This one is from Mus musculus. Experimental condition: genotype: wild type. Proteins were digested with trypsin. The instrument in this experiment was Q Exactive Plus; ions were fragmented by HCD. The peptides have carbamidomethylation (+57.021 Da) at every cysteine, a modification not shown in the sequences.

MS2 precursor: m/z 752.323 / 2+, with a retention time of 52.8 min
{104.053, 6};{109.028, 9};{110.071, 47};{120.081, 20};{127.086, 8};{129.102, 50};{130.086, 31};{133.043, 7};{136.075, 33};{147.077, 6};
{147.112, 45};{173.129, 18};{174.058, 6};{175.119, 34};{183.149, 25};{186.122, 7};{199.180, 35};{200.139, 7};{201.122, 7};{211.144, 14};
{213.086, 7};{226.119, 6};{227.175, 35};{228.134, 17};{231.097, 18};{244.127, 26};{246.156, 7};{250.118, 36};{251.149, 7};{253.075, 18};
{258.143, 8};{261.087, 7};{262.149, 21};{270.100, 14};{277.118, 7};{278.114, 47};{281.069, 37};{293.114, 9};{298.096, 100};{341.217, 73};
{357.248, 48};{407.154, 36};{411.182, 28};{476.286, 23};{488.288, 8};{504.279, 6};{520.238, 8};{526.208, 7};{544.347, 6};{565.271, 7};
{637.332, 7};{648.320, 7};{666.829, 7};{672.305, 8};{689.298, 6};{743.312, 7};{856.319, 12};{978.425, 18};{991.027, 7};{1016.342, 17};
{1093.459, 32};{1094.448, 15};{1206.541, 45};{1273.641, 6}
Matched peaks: {"y1 +K": 147.112, "y3 +PI": 357.248, "y4 +M": 488.288, "y5 +C": 648.320, "y8 +NSE": 978.425, "y9 +N(deam)": 1093.459, "y10 +L": 1206.541, "y11^2 +H": 672.305, "b2 +CH": 298.096, "b3 +L": 411.182, "b4 +N(deam)": 526.208, "b7 +NSE": 856.319, "b8 +C": 1016.342, "y1-H2O": 129.102, "y1-NH3": 130.086, "a1": 133.043, "a2": 270.100, "prec-H2O^2": 743.312, "Imm-M": 104.053, "Imm-H": 110.071}
Best candidate: CHLN(deam)NSECMPIK
Probability: 0.98
Chemical formula: C60H98N18O21S3 | Share of listed intensity explained: 42% | Protein: Metabotropic glycine receptor (Gpr158, Q8C419) | Protein positions: 330-341 | Protein's organism: Mus musculus | Measured neutral mass: 1502.631 Da